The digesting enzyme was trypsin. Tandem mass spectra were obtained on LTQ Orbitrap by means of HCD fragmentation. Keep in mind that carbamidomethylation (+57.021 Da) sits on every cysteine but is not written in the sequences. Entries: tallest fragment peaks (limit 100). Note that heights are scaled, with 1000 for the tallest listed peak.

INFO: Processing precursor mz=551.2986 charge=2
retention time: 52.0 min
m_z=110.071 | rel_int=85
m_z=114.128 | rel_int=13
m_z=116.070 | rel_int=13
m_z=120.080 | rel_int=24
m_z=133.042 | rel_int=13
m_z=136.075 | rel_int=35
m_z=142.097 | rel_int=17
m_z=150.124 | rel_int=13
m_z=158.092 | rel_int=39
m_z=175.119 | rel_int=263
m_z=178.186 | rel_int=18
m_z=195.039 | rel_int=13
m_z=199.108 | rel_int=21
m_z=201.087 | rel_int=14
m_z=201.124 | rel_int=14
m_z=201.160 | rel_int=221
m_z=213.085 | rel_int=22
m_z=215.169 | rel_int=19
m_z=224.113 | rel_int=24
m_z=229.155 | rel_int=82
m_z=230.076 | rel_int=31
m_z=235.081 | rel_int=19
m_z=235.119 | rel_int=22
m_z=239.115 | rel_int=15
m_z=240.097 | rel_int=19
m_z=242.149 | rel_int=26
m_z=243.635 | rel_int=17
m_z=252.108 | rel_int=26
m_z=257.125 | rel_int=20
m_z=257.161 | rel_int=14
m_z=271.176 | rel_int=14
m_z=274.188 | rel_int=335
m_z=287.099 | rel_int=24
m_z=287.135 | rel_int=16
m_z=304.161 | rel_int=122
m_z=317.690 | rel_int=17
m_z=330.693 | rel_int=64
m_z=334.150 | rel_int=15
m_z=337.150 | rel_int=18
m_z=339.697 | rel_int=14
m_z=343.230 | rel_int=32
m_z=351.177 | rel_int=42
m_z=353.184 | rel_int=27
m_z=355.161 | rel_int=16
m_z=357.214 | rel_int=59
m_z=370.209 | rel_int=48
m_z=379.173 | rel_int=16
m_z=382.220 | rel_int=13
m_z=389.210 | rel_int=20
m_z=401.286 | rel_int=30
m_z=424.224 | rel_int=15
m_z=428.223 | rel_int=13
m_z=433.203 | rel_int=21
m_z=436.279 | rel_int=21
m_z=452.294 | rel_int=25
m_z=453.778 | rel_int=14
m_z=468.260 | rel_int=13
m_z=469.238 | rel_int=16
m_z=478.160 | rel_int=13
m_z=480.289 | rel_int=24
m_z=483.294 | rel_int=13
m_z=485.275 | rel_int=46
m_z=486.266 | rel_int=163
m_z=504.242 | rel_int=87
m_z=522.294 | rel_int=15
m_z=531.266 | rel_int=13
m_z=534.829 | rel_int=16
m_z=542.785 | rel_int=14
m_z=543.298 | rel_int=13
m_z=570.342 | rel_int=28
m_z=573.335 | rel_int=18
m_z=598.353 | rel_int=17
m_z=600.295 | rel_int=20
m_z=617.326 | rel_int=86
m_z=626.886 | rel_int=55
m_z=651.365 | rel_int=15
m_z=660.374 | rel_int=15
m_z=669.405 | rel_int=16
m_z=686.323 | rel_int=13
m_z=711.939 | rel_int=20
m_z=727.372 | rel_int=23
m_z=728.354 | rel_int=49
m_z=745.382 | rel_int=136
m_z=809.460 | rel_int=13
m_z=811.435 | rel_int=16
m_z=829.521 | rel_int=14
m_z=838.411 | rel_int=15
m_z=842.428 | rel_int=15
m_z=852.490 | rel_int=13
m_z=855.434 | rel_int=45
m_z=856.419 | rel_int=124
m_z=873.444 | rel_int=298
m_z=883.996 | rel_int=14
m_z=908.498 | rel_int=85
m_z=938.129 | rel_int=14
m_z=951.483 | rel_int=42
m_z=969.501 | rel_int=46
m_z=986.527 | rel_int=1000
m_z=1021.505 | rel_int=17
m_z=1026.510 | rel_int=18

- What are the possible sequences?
  (+28.03)-SLQQLAEER
How sure: 0.90

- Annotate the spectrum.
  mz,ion
175.119,y1
304.161,y2
433.203,y3
504.242,y4
617.326,y5
745.382,y6
873.444,y7
986.527,y8
116.070,b1
229.155,b2
357.214,b3
485.275,b4
598.353,b5
158.092,y1-NH3
287.135,y2-NH3
600.295,y5-NH3
727.372,y6-H2O
728.354,y6-NH3
855.434,y7-H2O
856.419,y7-NH3
428.223,y7-H2O++
969.501,y8-NH3
201.160,a2
542.785,parent-NH3++
201.087,int. AE
242.149,int. LQ
257.125,int. QQ
370.209,int. LQQ
483.294,int. LQQL

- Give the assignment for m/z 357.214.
  At m/z 357.214: b3, corresponding to the first 3 residues (SLQ), charge 1+.

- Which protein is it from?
  Spectrin alpha chain, non-erythrocytic 1 (Sptan1, P16546), residues 1217 to 1225.